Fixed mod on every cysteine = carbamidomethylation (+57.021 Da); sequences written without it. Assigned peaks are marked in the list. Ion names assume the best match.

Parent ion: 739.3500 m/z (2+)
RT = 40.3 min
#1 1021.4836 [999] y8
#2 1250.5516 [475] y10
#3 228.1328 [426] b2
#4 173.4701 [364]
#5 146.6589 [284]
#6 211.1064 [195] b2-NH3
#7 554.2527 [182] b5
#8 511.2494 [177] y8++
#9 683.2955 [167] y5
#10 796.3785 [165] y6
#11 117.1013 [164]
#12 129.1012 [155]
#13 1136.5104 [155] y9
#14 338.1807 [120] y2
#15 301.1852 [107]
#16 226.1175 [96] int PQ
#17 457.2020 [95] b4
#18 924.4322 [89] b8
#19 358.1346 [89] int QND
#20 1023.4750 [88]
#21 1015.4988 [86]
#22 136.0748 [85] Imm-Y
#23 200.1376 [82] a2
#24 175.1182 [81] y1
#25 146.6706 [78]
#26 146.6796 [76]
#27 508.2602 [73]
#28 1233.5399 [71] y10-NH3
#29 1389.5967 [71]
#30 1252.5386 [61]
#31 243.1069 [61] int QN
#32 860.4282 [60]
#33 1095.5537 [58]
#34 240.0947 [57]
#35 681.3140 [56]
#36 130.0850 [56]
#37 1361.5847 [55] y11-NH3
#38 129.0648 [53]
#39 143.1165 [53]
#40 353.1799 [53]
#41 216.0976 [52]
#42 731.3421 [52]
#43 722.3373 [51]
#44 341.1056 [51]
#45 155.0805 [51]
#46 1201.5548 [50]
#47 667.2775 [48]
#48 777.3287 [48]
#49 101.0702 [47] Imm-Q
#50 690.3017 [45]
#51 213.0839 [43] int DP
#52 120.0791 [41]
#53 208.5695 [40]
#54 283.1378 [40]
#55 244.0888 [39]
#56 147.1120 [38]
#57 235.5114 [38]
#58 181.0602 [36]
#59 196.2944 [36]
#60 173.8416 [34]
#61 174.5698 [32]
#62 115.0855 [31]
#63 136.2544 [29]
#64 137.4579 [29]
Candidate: VQNDPQLESEYR - very strong, 99%
Modifications: none | Formula: C62H96N18O24 | Calculated mass: 1476.6845 Da | Cleavages seen: 9 of 11 | Taxon: Labeo rohita | Stretches of unproven order: V1-Q2, S9-E10

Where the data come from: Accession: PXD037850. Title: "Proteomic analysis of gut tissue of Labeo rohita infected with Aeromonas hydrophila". Species of origin: Labeo rohita. SDS lysis, FASP trypsin digestion, C18 tip cleanup; 1 ug peptides on Easy-nLC 1200 with Orbitrap Fusion, 120 min gradient, DDA, label-free quantification. Recorded for this sample: material: intestine tissue; treatment: vehicle (PBS injection); time: 48 hours post infection. The proteins underwent trypsin digestion. Mass spectrometer Orbitrap Fusion, fragmentation HCD.